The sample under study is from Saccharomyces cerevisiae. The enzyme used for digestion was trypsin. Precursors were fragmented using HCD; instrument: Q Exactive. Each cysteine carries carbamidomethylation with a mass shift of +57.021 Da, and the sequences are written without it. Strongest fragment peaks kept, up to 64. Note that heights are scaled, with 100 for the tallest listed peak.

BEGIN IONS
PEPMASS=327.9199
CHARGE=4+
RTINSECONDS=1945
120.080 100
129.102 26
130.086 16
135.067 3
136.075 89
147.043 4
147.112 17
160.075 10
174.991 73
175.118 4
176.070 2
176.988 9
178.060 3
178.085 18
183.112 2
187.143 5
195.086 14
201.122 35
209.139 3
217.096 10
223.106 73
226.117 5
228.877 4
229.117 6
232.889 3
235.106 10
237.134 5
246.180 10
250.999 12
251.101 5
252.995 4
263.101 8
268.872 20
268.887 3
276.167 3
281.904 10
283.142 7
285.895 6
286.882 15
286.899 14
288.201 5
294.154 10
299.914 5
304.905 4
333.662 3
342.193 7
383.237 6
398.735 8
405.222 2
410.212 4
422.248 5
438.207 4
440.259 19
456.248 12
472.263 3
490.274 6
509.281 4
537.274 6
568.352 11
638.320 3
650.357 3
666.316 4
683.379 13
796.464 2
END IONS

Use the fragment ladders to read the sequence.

At charge 4+, a precursor m/z of 327.9199 gives a neutral mass of 1307.650 Da.

Stepping through the y ions from the C-terminus, beginning from water plus a proton (19.018):
y1 147.112: +128.094 = K
y2 246.180: +99.068 = V
y3 383.237: +137.057 = H
y4 440.259: +57.022 = G
y5 568.352: +128.093 = K
y6 683.379: +115.027 = a mass that would fit D
y7 796.464: +113.085 = L/I
End of the y ladder to MH+: 512.19 = a gap, left open

Result: <gap 512.19>L<gap 115.027>KGHVK, incomplete where a mass is shown. Leu and Ile weigh the same, so both are written L.

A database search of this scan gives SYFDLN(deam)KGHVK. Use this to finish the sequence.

SYFD accounts for the 512.19 gap (calc. 512.191).
N(deam) accounts for the 115.027 gap (calc. 115.027).
Total: 1307.651 Da calculated, 1307.650 Da from the precursor.

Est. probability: 99%
Ion assignments:
  120.08 F immonium
  136.08 Y immonium
  223.11 a2
  201.12 int DL-CO
  129.10 y1-H2O
  440.26 y4
  147.11 y1
  130.09 y1-NH3
  195.09 int GH
  683.38 y6
  456.25 y8^2+
  568.35 y5
  235.11 int FD-CO
  294.15 int GHV
  246.18 y2
  263.10 int FD
  398.74 y7^2+
  342.19 y6^2+
  383.24 y3
  229.12 int DL
  422.25 y4-H2O
  237.13 int HV
  251.10 b2
  438.21 int N(deam)KGH
  276.17 y5-NH3^2+
  209.14 int HV-CO
  796.46 y7